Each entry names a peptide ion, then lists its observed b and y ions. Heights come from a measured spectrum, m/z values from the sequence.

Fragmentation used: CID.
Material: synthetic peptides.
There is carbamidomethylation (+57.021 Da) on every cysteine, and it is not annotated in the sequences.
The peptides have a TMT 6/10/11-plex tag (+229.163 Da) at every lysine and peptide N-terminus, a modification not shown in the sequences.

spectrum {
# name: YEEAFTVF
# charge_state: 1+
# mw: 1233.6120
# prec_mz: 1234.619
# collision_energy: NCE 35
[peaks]
869.4243|100 b5, 970.4719|76 b6, 1069.5403|67 b7, 722.3558|64 b4, 651.3187|62 b3
842.3931|32 y7, 522.2761|25 b2, 393.2336|8 b1, 713.3505|5 y6, 366.2024|1 y3
}

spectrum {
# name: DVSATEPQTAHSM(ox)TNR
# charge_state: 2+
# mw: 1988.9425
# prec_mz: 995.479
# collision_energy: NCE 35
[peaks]
832.4250|100 b6, 1158.5840|66 b9, 933.4207|25 y8, 345.1971|21 b1, 602.3347|21 b4
703.3824|21 b5, 531.2976|15 b3, 761.3359|15 y6, 908.4227|15 b15²⁺, 1229.6211|14 b10
444.2656|12 b2, 1366.6801|12 b11, 1388.6223|12 y12, 929.4777|10 b7, 1057.5364|10 b8
1459.6594|10 y13, 823.3835|8 y15²⁺, 1287.5746|8 y11, 1546.6914|8 y14, 624.2770|7 y5
1645.7599|7 y15, 579.7697|4 y10²⁺, 1815.8380|4 b15, 467.2140|3 y8²⁺, 727.3597|3 b12²⁺
851.4012|3 b14²⁺, 1453.7120|3 b12, 390.2096|1 y3, 537.2449|1 y4, 800.8774|1 b13²⁺
}

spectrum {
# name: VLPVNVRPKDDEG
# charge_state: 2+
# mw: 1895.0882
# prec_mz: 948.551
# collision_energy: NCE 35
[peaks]
846.5141|100 b11²⁺, 789.0006|60 b10²⁺, 1454.7800|31 y11, 442.3227|18 b2, 889.4465|14 y6
329.2386|12 b1, 784.4357|11 y12²⁺, 911.0353|11 b12²⁺, 1567.8641|11 y12, 727.8937|7 y11²⁺
731.4871|7 b9²⁺, 1007.6563|7 b7, 752.4868|5 b5, 638.4438|4 b4, 851.5552|3 b6
1045.5476|3 y7, 523.2774|2 y7²⁺, 629.8331|2 y9²⁺, 1144.6160|2 y8, 1258.6589|2 y9
572.8116|1 y8²⁺, 792.3937|1 y5, 1357.7273|1 y10
}

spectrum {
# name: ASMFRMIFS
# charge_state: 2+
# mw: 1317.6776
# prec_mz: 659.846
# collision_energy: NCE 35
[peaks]
607.3248|100 b8²⁺, 533.7906|78 b7²⁺, 411.7283|66 b5²⁺, 519.2798|63 b3, 1018.4849|28 y8
477.2486|24 b6²⁺, 666.3483|12 b4, 301.2073|11 b1, 388.2393|11 b2, 1066.5739|10 b7
800.4124|8 y6, 931.4528|8 y7, 253.1183|6 y2, 822.4493|4 b5, 953.4899|4 b6
497.2428|2 y4, 653.3439|2 y5
}

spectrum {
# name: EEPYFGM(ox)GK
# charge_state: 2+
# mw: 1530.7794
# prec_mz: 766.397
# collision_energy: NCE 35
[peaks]
488.2554|100 b2, 1044.5386|80 y7, 359.2128|30 b1, 895.4399|26 b5, 748.3715|18 b4
637.3541|14 y4, 1173.5812|14 y8, 433.2972|12 y2, 784.4225|9 y5, 952.4614|9 b6
376.2757|8 y1, 947.4858|5 y6, 1099.4967|5 b7, 1156.5182|4 b8, 474.2466|3 y6²⁺
585.3082|3 b3, 522.7729|2 y7²⁺, 580.3326|2 y3
}

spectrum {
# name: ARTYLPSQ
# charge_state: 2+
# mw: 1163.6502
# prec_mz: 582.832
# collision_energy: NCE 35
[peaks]
834.5035|100 b5, 509.7978|74 b7²⁺, 466.2818|60 b6²⁺, 331.1612|55 y3, 417.7554|36 b5²⁺
1018.5883|20 b7, 444.2453|18 y4, 234.1084|15 y2, 721.4194|13 b4, 361.2133|11 b4²⁺
457.3084|11 b2, 558.3561|6 b3, 864.4574|5 y7, 301.2073|3 b1, 607.3086|2 y5
708.3563|2 y6
}

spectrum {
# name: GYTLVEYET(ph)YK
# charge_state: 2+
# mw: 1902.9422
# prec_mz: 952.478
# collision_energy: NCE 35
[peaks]
539.3391|100 y2, 892.4977|75 b6, 763.4551|66 b5, 376.2757|49 y1, 664.3867|39 b4
1184.6036|32 b8, 849.3957|28 y4, 1055.5610|26 b7, 551.3027|20 b3, 1012.4590|17 y5
450.2550|13 b2, 506.7331|11 y5²⁺, 720.3531|9 y3, 1240.5699|9 y7, 1528.6810|9 b10
1141.5016|8 y6, 571.2545|7 y6²⁺, 1353.6541|7 y8, 809.3862|4 y10²⁺, 1454.7018|4 y9
287.1917|3 b1, 620.7886|3 y7²⁺, 727.8545|3 y9²⁺, 1617.7650|2 y10, 677.3307|1 y8²⁺
1365.6177|1 b9
}